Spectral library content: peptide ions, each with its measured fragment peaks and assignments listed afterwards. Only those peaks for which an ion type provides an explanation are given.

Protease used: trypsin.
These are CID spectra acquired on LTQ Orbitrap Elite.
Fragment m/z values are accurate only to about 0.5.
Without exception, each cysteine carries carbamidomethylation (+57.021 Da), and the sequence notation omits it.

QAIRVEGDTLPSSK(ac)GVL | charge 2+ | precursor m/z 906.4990
458.30 3 y4
568.45 3 b5
680.47 2 b6-17
697.48 8 b6
698.48 5 b6 M+1
711.45 4 y7-18
729.47 100 y7
730.47 38 y7 M+1
754.63 9 b7
755.60 5 b7 M+1
841.23 44 b16^2
851.49 3 b8-18
869.57 7 b8
870.70 4 b8 M+1
897.65 14 precursor-18^2
943.53 2 y9
970.55 7 b9
971.67 3 b9 M+1
1065.67 5 b10-18
1066.63 33 b10-17
1067.63 21 b10-17 M+1
1083.67 89 b10
1084.65 45 b10 M+1
1115.72 5 y11
1116.71 3 y11 M+1
1267.80 4 b12
1268.79 3 b12 M+1
1354.85 4 b13
1355.74 3 b13 M+1
Probability: 0.99

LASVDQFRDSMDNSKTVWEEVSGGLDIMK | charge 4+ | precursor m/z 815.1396
460.48 9 y9^2
506.34 11 y4
619.33 8 y5
676.40 40 y6
677.41 13 y6 M+1
733.40 90 y7
734.41 31 y7 M+1
737.62 13 b19^3
780.73 82 b20^3
802.48 9 y8-18
919.31 20 y9
920.36 10 y9 M+1
948.22 19 b17^2
1025.33 13 y27^3
1041.34 17 b18^2
1170.38 100 b20^2
1219.85 13 b21^2
Probability: 0.99

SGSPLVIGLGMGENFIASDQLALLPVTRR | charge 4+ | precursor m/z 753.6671
442.26 5 b5
523.33 11 b6-18
524.38 3 b6-18 M+1
541.35 19 b6
542.45 5 b6 M+1
636.40 20 b7-18
637.38 5 b7-18 M+1
641.65 8 y11^2
654.41 29 b7
655.50 11 b7 M+1
685.14 33 y12^2
711.30 10 b8 or y19^3
720.66 100 y13^2
730.53 95 b15^2
777.21 65 y14^2
787.16 98 b16^2
806.44 12 b9-18
807.48 5 b9-18 M+1
824.66 75 b9 or y23^3
850.78 16 y15^2
857.84 18 y24^3
881.54 3 b10
907.78 21 y16^2
1000.86 20 y18^2
1012.61 3 b11
1094.89 10 y20^2
Probability: 0.99

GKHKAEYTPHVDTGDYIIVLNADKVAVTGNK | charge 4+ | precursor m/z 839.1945
504.33 44 b5-18
575.28 19 b10^2
682.60 28 b12^2
814.12 85 y23^3 or b7
816.52 25 y8
900.62 33 b16^2
915.56 73 b8
916.56 39 b8 M+1
931.49 36 y9
945.58 33 y18^2
957.21 86 b17^2
968.84 100 y27^3
996.27 37 y19^2
1013.82 95 b18^2
1053.80 96 y20^2
1057.10 52 y29^3
1063.27 48 b19^2
1103.39 85 y21^2
1116.72 43 y11
1117.62 26 y11 M+1
1212.21 19 b22^2
1229.71 20 y12
1230.70 22 b11-18
1248.60 55 b11
Probability: 0.99